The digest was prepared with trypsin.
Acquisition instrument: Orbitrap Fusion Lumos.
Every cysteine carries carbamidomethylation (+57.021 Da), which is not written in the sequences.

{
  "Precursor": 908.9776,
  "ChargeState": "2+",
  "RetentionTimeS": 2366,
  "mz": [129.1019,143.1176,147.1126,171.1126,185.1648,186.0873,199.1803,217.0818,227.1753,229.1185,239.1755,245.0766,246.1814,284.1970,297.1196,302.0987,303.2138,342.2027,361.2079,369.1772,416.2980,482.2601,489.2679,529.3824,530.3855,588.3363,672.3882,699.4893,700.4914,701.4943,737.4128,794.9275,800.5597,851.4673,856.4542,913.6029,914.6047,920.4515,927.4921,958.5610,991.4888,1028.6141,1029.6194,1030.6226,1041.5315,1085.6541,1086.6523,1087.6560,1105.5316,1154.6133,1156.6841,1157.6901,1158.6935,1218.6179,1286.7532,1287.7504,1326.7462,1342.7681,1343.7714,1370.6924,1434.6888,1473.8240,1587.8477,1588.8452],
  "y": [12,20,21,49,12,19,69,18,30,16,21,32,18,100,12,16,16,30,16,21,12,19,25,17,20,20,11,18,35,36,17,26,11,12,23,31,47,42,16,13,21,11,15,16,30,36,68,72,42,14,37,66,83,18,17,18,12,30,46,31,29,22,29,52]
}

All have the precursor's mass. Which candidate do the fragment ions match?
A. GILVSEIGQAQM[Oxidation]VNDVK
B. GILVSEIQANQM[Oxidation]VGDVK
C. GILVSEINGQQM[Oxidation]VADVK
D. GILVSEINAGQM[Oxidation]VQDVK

Select D (GILVSEINAGQM[Oxidation]VQDVK).

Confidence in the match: 99%
Fragment assignments: y1 = 147.1126 | y2 = 246.1814 | y3 = 361.2079 | y4 = 489.2679 | y5 = 588.3363 | y8 = 920.4515 | y9 = 991.4888 | y10 = 1105.5316 | y11 = 1218.6179 | y13 = 1434.6888 | b2 = 171.1126 | b3 = 284.1970 | y1-H2O = 129.1019 | y8-CH4SO = 856.4542 | y9-CH4SO = 927.4921 | y10-CH4SO = 1041.5315 | y11-CH4SO = 1154.6133 | y13-CH4SO = 1370.6924 | a2 = 143.1176